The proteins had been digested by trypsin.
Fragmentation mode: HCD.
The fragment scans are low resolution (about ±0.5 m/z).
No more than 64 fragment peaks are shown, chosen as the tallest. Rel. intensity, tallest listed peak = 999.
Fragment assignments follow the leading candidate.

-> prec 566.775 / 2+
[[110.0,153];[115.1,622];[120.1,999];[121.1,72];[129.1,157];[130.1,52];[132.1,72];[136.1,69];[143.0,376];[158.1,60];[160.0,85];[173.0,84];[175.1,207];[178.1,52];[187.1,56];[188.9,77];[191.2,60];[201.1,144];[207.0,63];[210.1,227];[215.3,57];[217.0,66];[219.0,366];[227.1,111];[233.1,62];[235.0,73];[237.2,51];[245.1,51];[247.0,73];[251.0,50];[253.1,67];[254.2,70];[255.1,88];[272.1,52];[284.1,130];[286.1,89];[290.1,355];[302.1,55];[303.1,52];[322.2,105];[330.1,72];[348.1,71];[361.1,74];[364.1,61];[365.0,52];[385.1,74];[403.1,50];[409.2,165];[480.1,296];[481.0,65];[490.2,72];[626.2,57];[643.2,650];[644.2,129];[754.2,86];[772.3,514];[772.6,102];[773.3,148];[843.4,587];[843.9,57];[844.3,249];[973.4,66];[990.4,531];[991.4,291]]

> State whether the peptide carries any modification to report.
Yes, it is modified: carbamylation on the N-terminus.

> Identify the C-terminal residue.
R = arginine.

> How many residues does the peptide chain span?
Residues: 9.

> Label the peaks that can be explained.
a1 = 115.1, imm(F) = 120.1, imm(Y) = 136.1, b1 = 143.0, y1-NH3 = 158.1, y1 = 175.1, b2-H2O = 272.1, b2 = 290.1, y2 = 322.2, b3 = 361.1, y3 = 409.2, y4 = 480.1, y4 M+1 = 481.0, b4 = 490.2, y5-NH3 = 626.2, y5 = 643.2, y5 M+1 = 644.2, y6-H2O = 754.2, y6 = 772.3, y7 = 843.4, y8-NH3 = 973.4, y8 = 990.4, y8 M+1 = 991.4

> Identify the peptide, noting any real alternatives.
#1 [Carbamyl]-VFAEYASFR, probability 90%